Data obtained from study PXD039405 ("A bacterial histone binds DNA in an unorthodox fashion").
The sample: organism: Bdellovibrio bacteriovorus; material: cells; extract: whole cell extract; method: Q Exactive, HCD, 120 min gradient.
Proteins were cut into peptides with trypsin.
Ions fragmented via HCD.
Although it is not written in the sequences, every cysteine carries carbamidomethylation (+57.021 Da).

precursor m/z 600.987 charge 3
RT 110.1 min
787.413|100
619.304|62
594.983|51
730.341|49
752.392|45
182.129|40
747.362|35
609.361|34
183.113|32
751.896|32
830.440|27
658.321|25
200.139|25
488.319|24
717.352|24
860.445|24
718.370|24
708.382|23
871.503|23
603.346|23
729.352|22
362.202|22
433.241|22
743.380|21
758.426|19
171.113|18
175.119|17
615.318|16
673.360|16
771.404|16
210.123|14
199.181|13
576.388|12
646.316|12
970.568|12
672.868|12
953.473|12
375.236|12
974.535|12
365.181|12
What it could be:
- VAPTSSWVLIQGEAGTGK (90%)
Modified residues: none
Intensity explained: 35%
Cleavages seen: 8 of 17
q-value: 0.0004
Protein match: Fis family transcriptional regulator (B9G79_04180, A0A1Z3N5Q4)
Organism: Bdellovibrio bacteriovorus
Observed mass: 1799.939 Da
Residues whose order the peaks leave open: V1-A2, P3-S5, S6-W7, V8-L9, G12-E13, G15-K18
Fragment annotation:
787.413|100 none
619.304|62 y7
594.983|51 p-18^3+
730.341|49 y8-17
752.392|45 none
182.129|40 none
747.362|35 y8
609.361|34 none
183.113|32 none
751.896|32 none
830.440|27 none
658.321|25 PTSSWV internal
200.139|25 none
488.319|24 none
717.352|24 none
860.445|24 y9
718.370|24 none
708.382|23 none
871.503|23 none
603.346|23 none
729.352|22 b7
362.202|22 y4
433.241|22 y5
743.380|21 none
758.426|19 none
171.113|18 b2
175.119|17 none
615.318|16 none
673.360|16 y13^2+
771.404|16 none
210.123|14 none
199.181|13 none
576.388|12 none
646.316|12 none
970.568|12 none
672.868|12 none
953.473|12 none
375.236|12 none
974.535|12 none
365.181|12 y8-18^2+